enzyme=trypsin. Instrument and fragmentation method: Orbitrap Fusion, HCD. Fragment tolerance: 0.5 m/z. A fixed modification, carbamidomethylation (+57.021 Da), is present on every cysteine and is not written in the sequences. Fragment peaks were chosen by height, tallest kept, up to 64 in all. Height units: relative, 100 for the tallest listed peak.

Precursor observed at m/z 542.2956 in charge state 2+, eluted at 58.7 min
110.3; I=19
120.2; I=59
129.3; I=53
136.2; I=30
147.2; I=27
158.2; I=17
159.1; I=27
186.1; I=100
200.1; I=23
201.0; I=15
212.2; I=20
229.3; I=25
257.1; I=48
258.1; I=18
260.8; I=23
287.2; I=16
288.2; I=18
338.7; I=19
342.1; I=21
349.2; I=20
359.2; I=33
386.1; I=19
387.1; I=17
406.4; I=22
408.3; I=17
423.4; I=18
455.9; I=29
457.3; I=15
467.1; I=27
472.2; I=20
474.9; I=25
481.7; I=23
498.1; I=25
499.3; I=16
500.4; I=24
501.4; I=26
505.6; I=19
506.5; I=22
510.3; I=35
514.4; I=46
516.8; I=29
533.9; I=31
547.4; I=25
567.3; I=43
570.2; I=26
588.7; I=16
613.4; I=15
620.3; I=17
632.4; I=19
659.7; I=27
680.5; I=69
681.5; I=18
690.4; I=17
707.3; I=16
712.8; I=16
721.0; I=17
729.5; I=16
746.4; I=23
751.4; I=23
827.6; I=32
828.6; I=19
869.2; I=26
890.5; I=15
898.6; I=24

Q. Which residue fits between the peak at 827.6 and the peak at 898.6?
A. A residue mass of 71.0, that of alanine (A), matches the observed gap of 71.0.

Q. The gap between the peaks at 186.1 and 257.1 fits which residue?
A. The separation is 71.0, consistent with alanine (A) at residue mass 71.0.

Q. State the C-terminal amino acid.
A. Lysine, written K.

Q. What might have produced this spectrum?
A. ANAFLGSLYK
Confidence in the match: 99%

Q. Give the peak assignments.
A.
147.2  y1
423.4  y3
510.3  y4
567.3  y5
680.5  y6
827.6  y7
898.6  y8
186.1  b2
257.1  b3
158.2  a2
120.2  immonium F
136.2  immonium Y
681.5  y6 13C
828.6  y7 13C

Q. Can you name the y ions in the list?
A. y1, y3, y4, y5, y6, y7 and y8.